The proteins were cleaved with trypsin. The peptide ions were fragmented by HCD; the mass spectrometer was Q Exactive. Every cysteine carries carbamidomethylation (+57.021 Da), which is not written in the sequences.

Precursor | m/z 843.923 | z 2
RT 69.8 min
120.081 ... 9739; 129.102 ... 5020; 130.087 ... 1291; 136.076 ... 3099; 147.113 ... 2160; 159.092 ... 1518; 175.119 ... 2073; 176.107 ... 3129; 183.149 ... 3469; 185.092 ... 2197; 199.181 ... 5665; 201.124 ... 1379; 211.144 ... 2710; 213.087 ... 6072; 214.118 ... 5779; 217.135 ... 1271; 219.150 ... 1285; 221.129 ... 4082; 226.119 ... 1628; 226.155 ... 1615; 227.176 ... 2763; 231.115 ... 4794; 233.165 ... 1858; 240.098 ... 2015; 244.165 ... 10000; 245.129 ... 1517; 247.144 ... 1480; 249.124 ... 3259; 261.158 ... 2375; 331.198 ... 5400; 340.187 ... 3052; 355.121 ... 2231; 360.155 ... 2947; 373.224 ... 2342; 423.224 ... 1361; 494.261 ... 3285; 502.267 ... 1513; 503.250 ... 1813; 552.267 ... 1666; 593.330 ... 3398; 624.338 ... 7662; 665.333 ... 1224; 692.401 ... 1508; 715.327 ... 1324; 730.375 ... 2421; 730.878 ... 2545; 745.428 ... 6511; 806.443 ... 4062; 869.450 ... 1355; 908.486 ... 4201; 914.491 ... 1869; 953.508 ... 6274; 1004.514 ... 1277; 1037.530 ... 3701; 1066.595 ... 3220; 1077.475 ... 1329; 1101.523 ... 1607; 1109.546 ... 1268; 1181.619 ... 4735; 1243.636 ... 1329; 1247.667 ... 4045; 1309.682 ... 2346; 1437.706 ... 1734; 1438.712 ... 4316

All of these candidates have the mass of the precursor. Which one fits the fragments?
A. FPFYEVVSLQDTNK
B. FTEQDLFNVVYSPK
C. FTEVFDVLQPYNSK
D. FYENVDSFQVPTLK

B - FTEQDLFNVVYSPK. A count of matched b and y ions gives 4 for A, 13 for B, 4 for C and 3 for D.

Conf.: 99%
Peaks accounted for: y1 147.113 | y2 244.165 | y3 331.198 | y4 494.261 | y5 593.330 | y6 692.401 | y7 806.443 | y8 953.508 | y9 1066.595 | y10 1181.619 | y11 1309.682 | y12 1438.712 | b2 249.124 | y1-H2O 129.102 | y1-NH3 130.087 | y2-H2O 226.155 | b2-H2O 231.115 | b3-H2O 360.155 | a2 221.129 | internal-SP 185.092 | internal-NV 214.118 | internal-LF-CO 233.165 | internal-LF 261.158 | imm F 120.081 | imm Y 136.076